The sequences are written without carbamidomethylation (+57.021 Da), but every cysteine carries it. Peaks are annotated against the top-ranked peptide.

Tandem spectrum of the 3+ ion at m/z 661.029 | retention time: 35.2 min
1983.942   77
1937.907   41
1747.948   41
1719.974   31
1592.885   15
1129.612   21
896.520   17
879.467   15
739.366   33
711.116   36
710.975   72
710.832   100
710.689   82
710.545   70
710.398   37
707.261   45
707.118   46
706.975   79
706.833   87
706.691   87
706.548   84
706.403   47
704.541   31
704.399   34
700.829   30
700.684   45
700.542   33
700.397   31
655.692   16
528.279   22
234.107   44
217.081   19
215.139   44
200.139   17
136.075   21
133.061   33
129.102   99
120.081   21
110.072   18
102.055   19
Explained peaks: y1 = 133.061, y2-NH3 = 217.081, y2 = 234.107, b5 = 528.279, b7 = 739.366, y11 = 1129.612, a17 = 1719.974, b17 = 1747.948
Best match: (ac)-AAKSQPNIPKAKSLDGVTN
Chance of being right: 90%
Runners-up: none found
Calculated mass: 1980.0640 Da | Explained intensity: 14% | Bond coverage: 5 of 18 | From protein: 7-dehydrocholesterol reductase (DHCR7, Q9UBM7) | Location: 2-20 | Protein's organism: Homo sapiens | Precursor neutral mass: 1980.065 Da

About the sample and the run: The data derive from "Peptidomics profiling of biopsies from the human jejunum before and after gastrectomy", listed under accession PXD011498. Sampled organism(s): Homo sapiens. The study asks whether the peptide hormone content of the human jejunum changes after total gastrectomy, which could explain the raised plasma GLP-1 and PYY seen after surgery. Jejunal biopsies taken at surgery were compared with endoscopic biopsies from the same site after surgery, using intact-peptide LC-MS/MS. Undigested sample; no protease applied. Run on Q Exactive.